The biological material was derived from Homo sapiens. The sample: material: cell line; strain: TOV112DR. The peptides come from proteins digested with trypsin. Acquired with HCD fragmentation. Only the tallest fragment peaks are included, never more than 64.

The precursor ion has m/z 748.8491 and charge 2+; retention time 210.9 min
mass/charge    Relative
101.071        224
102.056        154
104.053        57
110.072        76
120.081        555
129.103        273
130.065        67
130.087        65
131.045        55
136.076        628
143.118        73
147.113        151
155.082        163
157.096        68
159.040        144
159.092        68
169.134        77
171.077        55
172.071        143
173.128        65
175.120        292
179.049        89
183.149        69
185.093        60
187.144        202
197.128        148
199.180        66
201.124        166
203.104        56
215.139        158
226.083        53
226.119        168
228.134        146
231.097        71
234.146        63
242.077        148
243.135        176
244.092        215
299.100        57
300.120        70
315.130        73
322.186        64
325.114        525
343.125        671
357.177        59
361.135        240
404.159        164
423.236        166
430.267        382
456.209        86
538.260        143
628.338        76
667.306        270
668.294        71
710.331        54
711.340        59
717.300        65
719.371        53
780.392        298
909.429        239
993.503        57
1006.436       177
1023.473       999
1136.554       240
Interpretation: [Carbamyl]-DTTINEIEDTFR
Reliability: confident
PTMs: carbamylation on the N-terminus; Theoretical neutral mass: 1495.6791 Da; Matched intensity: 58%; Backbone bonds with an ion: 10 of 11; Source protein: V-type proton ATPase subunit F (ATP6V1F, Q16864); Taxon: Homo sapiens; Observed mass: 1495.684 Da
Peak annotations: 102.056 [imm. E] | 120.081 [imm. F] | 131.045 [a1] | 159.040 [b1] | 175.120 [y1] | 185.093 [int. TT-18] | 187.144 [int. TI-28] | 197.128 [int. TI-18] | 203.104 [int. TT] | 215.139 [int. TI] | 226.083 [int. NE-18] | 228.134 [int. IN] | 242.077 [b2-18] | 243.135 [int. EI] | 244.092 [int. NE] | 322.186 [y2] | 343.125 [b3-18] | 357.177 [int. INE] | 361.135 [b3] | 423.236 [y3] | 456.209 [b4-18] | 538.260 [y4] | 667.306 [y5] | 717.300 [b6] | 780.392 [y6] | 909.429 [y7] | 1006.436 [y8-17] | 1023.473 [y8] | 1136.554 [y9]